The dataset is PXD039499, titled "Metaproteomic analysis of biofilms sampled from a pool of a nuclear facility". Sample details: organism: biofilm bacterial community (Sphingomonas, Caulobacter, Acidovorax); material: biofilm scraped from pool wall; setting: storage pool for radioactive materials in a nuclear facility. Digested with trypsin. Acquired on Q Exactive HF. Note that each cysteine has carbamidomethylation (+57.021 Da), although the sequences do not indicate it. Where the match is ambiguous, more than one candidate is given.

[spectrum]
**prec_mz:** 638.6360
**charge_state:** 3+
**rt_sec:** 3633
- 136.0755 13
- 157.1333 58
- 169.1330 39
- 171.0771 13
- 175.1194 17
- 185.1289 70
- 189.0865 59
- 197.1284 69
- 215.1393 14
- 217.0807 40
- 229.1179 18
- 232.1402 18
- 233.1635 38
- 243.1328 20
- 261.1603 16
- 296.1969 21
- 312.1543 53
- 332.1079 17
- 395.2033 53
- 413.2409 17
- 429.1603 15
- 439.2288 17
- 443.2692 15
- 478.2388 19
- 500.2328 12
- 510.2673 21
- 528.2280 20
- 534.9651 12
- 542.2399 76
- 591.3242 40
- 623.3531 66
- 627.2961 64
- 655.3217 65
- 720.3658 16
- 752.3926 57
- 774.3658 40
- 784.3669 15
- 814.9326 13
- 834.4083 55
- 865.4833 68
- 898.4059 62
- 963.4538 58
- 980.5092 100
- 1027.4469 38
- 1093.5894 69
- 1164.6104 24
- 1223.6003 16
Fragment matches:
136.0755 → Imm-Y
175.1194 → y1
189.0865 → a2
217.0807 → b2
232.1402 → y2
296.1969 → PVV internal
312.1543 → DPV internal
332.1079 → b3
395.2033 → y3
429.1603 → b4
478.2388 → y4-CH4SO
500.2328 → a5
528.2280 → b5
542.2399 → y4
591.3242 → y5-CH4SO
627.2961 → b6
655.3217 → y5
720.3658 → y6-CH4SO
774.3658 → b7
784.3669 → y6
834.4083 → y7-CH4SO
898.4059 → y7
963.4538 → y8-CH4SO
1027.4469 → y8
1223.6003 → y10-CH4SO
Top hit: SEDPVVFLENELM(ox)YGR
Confidence in the match: 99%
Competing matches: none
PTMs: oxidation on M13
Molecular formula: C84H128N20O29S
Calculated monoisotopic mass: 1912.8877 Da
Mass error: -0.8 ppm
Matched intensity: 52%
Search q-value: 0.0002
Neutral mass: 1912.886 Da
Residues the ladder does not order: S1-E2
Likely interfering peptide: LALDIEIATYR [z=2] - b2 185.1289, b4 413.2409, y3 439.2288, y4 510.2673, y5 623.3531, y6 752.3926, y9 1093.5894